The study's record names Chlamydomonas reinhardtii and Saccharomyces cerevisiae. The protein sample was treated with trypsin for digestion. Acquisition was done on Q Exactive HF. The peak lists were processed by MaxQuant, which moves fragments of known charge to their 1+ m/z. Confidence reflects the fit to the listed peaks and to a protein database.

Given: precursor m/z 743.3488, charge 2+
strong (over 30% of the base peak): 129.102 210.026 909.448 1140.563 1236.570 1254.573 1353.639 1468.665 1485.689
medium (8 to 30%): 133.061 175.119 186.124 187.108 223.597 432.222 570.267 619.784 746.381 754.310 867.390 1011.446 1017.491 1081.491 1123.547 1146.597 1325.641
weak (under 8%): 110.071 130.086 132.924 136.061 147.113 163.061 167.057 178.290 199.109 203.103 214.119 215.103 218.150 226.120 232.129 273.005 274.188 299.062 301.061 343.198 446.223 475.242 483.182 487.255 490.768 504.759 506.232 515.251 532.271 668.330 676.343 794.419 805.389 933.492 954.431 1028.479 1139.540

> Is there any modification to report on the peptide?
No, there is none to report.

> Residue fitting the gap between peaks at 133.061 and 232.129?
A difference of 99.068 is observed; it matches valine (V), residue mass 99.068.

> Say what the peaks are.
y1 +N at 133.061, y2 +V at 232.129, y4 +KD at 475.242, y5 +G at 532.271, y10 at 1140.563, b4 at 483.182, b6 +RD at 754.310, b7 +I at 867.390, b8 +S at 954.431, b9 +G at 1011.446, b9++ at 506.232, b10 +K at 1139.540, b10++ at 570.267, b11 +D at 1254.573, b12 +V at 1353.639, y2-H2O at 214.119, y2-NH3 at 215.103, y5-NH3 at 515.251, y10-NH3 at 1123.547, y11-NH3++ at 619.784, b11-H2O at 1236.570, b12-H2O++ at 668.330, a2 at 203.103, a12 at 1325.641, parent at 1485.689, int(GK) at 186.124, int(KDV) at 343.198, H immonium at 110.071

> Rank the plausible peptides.
#1 TEDHRDISGKDVN, confident

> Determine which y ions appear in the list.
y1, y2, y4, y5 and y10.

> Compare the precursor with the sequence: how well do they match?
Taking 743.3501 as the calculated m/z, the error equals -1.7 ppm.

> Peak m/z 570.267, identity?
That peak, m/z 570.267, is b10++: the first 10 residues (TEDHRDISGK), charge 2+.